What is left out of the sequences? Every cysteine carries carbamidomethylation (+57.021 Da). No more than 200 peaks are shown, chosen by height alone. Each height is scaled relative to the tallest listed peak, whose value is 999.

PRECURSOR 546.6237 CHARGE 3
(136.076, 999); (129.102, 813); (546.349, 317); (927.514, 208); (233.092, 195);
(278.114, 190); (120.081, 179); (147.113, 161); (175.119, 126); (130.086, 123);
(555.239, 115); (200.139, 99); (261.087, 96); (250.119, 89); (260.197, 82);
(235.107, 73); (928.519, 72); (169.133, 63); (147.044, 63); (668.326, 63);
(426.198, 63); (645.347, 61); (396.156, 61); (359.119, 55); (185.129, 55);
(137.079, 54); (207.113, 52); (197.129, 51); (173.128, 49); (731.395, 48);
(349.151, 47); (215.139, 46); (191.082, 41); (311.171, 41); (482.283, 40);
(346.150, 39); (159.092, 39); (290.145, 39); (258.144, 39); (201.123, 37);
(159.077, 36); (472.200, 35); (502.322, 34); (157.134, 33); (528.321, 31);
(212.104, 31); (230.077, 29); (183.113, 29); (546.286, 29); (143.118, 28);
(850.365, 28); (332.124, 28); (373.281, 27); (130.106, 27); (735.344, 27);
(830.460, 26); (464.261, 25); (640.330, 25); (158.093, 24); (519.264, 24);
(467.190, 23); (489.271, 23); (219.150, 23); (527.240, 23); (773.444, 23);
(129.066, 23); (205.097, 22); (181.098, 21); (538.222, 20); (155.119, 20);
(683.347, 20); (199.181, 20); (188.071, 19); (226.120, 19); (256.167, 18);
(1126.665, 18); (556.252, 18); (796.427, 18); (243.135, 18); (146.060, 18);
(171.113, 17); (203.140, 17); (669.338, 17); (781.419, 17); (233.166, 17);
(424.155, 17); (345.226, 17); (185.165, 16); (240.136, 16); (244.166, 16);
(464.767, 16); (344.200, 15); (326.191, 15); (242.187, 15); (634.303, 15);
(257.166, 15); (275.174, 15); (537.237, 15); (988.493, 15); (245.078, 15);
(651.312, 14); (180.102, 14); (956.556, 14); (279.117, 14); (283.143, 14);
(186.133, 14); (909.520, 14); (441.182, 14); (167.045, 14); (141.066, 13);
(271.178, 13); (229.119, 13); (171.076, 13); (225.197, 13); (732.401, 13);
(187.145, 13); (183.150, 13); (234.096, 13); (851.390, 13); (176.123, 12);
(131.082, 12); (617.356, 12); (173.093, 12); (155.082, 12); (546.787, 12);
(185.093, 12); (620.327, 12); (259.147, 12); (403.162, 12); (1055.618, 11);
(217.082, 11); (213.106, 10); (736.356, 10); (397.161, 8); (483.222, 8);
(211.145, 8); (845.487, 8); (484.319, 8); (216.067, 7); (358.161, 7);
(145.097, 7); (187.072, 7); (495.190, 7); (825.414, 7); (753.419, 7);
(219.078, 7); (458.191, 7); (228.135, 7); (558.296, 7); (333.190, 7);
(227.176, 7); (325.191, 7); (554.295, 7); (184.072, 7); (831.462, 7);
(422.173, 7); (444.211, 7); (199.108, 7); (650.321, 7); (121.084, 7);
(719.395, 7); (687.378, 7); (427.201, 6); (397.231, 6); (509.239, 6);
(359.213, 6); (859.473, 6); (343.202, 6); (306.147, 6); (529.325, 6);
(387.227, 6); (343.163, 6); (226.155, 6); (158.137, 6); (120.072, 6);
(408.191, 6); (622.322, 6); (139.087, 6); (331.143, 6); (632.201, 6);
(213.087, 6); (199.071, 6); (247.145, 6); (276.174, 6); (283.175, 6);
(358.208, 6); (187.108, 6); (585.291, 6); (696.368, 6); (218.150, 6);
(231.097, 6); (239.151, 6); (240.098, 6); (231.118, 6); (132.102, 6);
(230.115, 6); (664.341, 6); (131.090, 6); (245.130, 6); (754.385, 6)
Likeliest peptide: YNYAAKPVNDEILK (secure)
Chemical formula: C75H116N18O23
Calculated monoisotopic mass: 1636.8461 Da
Cleavages seen: 11 of 13
From protein: Glucose-6-phosphate isomerase (pgi, Q73K18)
Residues: 54-67
Species: Treponema denticola
Observed mass: 1636.849 Da
Residues whose order the peaks leave open: Y1-N2
Fragment matches:
| m/z | ion |
|---|---|
| 136.076 | imm. Y |
| 129.102 | y1-H2O |
| 927.514 | y8 |
| 278.114 | b2 |
| 147.113 | y1 |
| 130.086 | y1-NH3 |
| 555.239 | int PVNDE |
| 261.087 | b2-NH3 |
| 250.119 | a2 |
| 260.197 | y2 |
| 928.519 | y8+i |
| 668.326 | int PVNDEI |
| 426.198 | int PVND |
| 359.119 | int NDE |
| 137.079 | imm. Y+i |
| 731.395 | y6 |
| 349.151 | int NYA |
| 311.171 | int PVN |
| 472.200 | int NDEI |
| 502.322 | y4 |
| 373.281 | y3 |
| 130.106 | y1-H2O+i |
| 830.460 | y7 |
| 464.261 | y8²⁺ |
| 424.155 | b3-NH3 |
| 464.767 | y8²⁺+i |
| 242.187 | y2-H2O |
| 279.117 | b2+i |
| 441.182 | b3 |
| 271.178 | int AAK |
| 732.401 | y6+i |
| 187.145 | y3²⁺ |
| 617.356 | y5 |
| 1055.618 | y9 |
| 358.161 | int DEI |
| 495.190 | b4-NH3 |
| 458.191 | int VNDE |
| 831.462 | y7+i |
| 427.201 | int PVND+i |
| 306.147 | int YAA |
| 131.090 | y1-NH3+i |

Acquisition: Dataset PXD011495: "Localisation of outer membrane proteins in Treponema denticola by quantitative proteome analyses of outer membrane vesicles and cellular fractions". This one is from Treponema denticola ATCC 35405. Recorded for this sample: strain: ATCC 35405. Proteins were proteolysed with trypsin. Acquired on Q Exactive.